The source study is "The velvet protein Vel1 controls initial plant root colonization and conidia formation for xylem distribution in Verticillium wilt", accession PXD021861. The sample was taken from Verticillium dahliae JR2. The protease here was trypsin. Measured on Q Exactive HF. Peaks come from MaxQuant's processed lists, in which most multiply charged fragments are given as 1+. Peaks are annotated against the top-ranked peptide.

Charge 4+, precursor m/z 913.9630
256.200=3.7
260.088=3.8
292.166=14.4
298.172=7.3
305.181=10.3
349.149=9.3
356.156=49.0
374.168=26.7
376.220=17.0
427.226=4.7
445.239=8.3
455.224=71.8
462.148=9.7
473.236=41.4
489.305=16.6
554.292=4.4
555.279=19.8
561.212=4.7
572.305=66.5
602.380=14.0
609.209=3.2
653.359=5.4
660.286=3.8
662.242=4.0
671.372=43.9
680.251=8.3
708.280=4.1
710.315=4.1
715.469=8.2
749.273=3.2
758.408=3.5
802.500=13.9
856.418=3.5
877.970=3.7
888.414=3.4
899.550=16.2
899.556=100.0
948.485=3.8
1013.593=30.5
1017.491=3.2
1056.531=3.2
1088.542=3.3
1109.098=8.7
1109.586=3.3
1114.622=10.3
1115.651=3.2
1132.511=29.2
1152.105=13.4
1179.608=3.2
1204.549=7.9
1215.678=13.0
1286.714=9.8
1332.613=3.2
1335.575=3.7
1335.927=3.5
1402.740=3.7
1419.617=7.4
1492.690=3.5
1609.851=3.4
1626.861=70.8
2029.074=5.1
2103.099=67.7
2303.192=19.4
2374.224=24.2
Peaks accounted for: 305.181 y3 | 376.220 y4 | 489.305 y5 | 602.380 y6 | 715.469 y7 | 802.500 y8 | 899.556 y9 | 1013.593 y10 | 1215.678 y12 | 1286.714 y13 | 1626.861 y16 | 877.970 y17++ | 2103.099 y20 | 2303.192 y22 | 1152.105 y22++ | 2374.224 y23 | 374.168 b4 | 473.236 b5 | 572.305 b6 | 671.372 b7 | 758.408 b8 | 1017.491 b11 | 1132.511 b12 | 1609.851 y16-NH3 | 2029.074 y19-NH3 | 356.156 b4-H2O | 455.224 b5-H2O | 554.292 b6-H2O | 653.359 b7-H2O | 1332.613 b14-H2O | 1419.617 b15-H2O | 445.239 a5 | 260.088 int(DSG) | 292.166 int(YK) | 349.149 int(GQY)
Putative peptide: [+57.0215]-ASGTVVVSDSGDFASIGQYKPQDATTNPSLILAASK
Confidence in the match: moderate
Measured neutral mass: 3651.823 Da